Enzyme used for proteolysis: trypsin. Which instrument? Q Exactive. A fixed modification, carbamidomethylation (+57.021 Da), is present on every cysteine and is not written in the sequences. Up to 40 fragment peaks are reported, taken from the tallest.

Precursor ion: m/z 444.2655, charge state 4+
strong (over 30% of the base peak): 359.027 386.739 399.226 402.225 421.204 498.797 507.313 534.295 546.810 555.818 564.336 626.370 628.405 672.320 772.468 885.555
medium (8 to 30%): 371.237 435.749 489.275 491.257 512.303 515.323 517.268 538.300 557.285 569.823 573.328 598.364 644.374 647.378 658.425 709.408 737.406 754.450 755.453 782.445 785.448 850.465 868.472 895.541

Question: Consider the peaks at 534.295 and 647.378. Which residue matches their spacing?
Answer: The observed gap, 113.083, agrees with the residue mass of leucine or isoleucine (L/I), 113.084.

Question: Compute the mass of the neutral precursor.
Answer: Take the m/z, subtract 1.00728, multiply what remains by 4, and you get 1773.033 Da.

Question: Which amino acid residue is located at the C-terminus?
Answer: Lysine (K).

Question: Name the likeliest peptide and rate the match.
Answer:
1. YKELINQLNIRELK | highly likely

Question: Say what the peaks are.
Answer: 658.425 (y_5); 772.468 (y_6 +N); 386.739 (y_6²⁺); 885.555 (y_7 +L); 507.313 (y_8²⁺ +Q); 564.336 (y_9²⁺ +N); 421.204 (b_3 +YKE); 534.295 (b_4 +L); 647.378 (b_5 +I); 754.450 (y_6-H2O); 755.453 (y_6-NH3); 498.797 (y_8-NH3²⁺); 555.818 (y_9-NH3²⁺); 517.268 (b_4-NH3)